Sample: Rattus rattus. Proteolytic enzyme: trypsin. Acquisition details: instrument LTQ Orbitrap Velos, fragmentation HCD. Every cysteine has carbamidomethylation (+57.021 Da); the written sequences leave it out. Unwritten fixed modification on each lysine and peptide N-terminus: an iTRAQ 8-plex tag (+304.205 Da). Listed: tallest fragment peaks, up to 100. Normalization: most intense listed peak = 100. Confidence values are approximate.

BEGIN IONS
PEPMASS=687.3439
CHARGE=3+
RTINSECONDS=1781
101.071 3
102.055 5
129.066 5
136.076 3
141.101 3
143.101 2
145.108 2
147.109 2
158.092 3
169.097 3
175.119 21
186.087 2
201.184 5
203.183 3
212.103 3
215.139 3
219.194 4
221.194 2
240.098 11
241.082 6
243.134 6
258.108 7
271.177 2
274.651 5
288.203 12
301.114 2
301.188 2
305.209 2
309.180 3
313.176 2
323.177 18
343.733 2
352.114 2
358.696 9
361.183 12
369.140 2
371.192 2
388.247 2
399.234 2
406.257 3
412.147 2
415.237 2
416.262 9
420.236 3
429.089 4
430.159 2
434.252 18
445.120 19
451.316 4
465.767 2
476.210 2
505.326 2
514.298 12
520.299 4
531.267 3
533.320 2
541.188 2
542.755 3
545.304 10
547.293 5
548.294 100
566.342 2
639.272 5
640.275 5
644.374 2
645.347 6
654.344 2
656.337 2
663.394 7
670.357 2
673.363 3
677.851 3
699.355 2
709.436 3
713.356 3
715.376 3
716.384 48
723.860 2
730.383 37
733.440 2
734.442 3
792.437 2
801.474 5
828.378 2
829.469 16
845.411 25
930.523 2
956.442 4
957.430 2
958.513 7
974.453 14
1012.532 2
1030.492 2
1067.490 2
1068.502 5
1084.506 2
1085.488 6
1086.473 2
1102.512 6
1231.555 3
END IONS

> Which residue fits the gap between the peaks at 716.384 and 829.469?
The separation is 113.085, consistent with leucine or isoleucine (L/I) at residue mass 113.084.

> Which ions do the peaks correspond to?
175.119	y1 +R
288.203	y2 +L
416.262	y3 +Q
545.304	y4 +E
673.363	y5 +Q
730.383	y6 +G
845.411	y7 +N(deam)
974.453	y8 +E
1102.512	y9 +Q
1231.555	y10 +E
434.252	b1 +E
548.294	b2 +N
645.347	b3 +P
716.384	b4 +A
829.469	b5 +L
958.513	b6 +E
158.092	y1-NH3
271.177	y2-NH3
399.234	y3-NH3
656.337	y5-NH3
713.356	y6-NH3
828.378	y7-NH3
956.442	y8-H2O
957.430	y8-NH3
1084.506	y9-H2O
1085.488	y9-NH3
542.755	y9-H2O++
531.267	b2-NH3
699.355	b4-NH3
406.257	a1
520.299	a2
801.474	a5
930.523	a6
141.101	int PA-CO
169.097	int PA
186.087	int GQ
212.103	int NP
215.139	int LE-CO
240.098	int EQ-H2O
243.134	int LE
258.108	int EQ
301.114	int N(deam)GQ
371.192	int LEQ
430.159	int QEN(deam)G
101.071	immonium Q
102.055	immonium E
305.209	cleaved tag

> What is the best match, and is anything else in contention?
ENPALEQEN(deam)GQEQLR [0.99]

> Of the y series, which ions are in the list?
y1, y2, y3, y4, y5, y6, y7, y8, y9 and y10.

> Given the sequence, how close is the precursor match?
Taking 687.3448 as the calculated m/z, the error equals -1.3 ppm.